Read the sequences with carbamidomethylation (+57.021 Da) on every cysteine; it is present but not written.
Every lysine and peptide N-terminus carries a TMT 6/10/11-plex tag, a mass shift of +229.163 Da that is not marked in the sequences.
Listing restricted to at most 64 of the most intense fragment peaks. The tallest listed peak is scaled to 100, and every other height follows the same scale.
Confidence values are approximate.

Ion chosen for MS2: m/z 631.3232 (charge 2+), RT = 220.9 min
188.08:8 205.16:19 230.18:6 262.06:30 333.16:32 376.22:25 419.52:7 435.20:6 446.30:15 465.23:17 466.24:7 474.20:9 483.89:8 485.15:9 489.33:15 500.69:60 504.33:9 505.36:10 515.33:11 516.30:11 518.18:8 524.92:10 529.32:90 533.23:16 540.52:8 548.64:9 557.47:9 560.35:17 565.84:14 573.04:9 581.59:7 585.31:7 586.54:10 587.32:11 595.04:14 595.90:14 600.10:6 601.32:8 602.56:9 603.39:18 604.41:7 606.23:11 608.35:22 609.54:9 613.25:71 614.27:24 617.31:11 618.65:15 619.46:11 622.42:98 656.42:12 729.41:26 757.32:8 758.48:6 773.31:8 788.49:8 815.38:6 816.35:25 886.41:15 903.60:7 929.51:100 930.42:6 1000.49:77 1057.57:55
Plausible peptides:
#1 ESPLCIAGW 99%
Mods: only the fixed ones; Mass error: -4.5 ppm; Explained intensity: 41%; Backbone bonds with an ion: 5 of 8; Cleavage: one end was not made by the enzyme; Order taken from the database: S2-L4, C5-I6
Explained peaks: y1+ +W 205.16, y2+ +G 262.06, y3+ +A 333.16, y5+ +CI 606.23, y8+ +SPL 903.60, b4+ 656.42, b6+ +CI 929.51, b7+ +A 1000.49, b8+ +G 1057.57, y1-NH3+ 188.08, a3+ 515.33, a5+ 788.49, b2+ or y4+ 446.30, y7+ or b5+ 816.35, p-H2O++ 622.42, b6+ isotope 930.42

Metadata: The sample under study is from Rattus norvegicus. Liver homogenised, or plasma depleted of six abundant proteins; SDS denaturation, TCEP/iodoacetamide, acetone precipitation, trypsin/LysC digest, TMT labelling, high-pH reversed-phase fractionation into 8 fractions; nanoLC C18 75 cm, Orbitrap Fusion Lumos SPS-MS3. Recorded for this sample: strain: Han Wistar (RjHan:WI); time: 12 weeks on diet; diet: CDAA and CSAA animals mixed in one TMT plex. Protein digestion was performed with trypsin. Spectra from Orbitrap Fusion Lumos, fragmentation method CID. The fragment scans are low resolution (about ±0.5 m/z).